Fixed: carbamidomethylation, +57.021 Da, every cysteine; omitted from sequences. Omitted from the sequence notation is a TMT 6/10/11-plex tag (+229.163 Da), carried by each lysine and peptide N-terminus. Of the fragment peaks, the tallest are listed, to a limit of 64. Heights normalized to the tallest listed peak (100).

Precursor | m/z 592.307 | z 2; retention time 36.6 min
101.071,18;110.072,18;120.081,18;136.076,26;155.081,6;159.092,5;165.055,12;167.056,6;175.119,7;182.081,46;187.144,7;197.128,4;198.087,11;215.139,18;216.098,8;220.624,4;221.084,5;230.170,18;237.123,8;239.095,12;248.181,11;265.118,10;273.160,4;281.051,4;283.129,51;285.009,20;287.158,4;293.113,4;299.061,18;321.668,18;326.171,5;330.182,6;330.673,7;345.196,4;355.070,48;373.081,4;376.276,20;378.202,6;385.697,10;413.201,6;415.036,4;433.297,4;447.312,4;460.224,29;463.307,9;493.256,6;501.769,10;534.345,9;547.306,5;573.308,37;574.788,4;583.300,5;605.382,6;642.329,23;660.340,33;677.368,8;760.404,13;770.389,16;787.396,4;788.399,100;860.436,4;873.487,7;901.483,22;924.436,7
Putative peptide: DDLSQLTY
Chance of being right: 0.99
Modified residues: only the fixed ones
Elemental formula: C49[13C]4H83N10[15N]O19
Calculated monoisotopic mass: 1182.5971 Da
Matched intensity: 58%
Backbone bonds with an ion: 7 of 7
Peptide ends: one end was not made by the enzyme
Matched peaks:
- 788.399: b5
- 283.129: y2
- 182.081: y1
- 573.308: b3
- 660.340: b4
- 460.224: b2
- 136.076: Y immonium
- 642.329: b4-H2O
- 901.483: b6
- 215.139: internal-LT
- 230.170: cleaved tag
- 101.071: Q immonium
- 770.389: b5-H2O
- 760.404: a5
- 198.087: internal-SQ-H2O
- 265.118: y2-H2O
- 216.098: internal-SQ
- 187.144: internal-LT-CO
- 873.487: a6
- 378.202: y3-H2O
- 583.300: prec-H2O(2+)
- 197.128: internal-LT-H2O
- 345.196: b1

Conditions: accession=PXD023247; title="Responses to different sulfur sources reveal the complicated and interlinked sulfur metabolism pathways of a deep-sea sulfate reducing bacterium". Species sampled: Oceanidesulfovibrio marinus. Experimental condition: run type: fraction series; strain: CS1; material: cells. Digestion protease: trypsin. Acquisition details: instrument Q Exactive Plus, fragmentation HCD.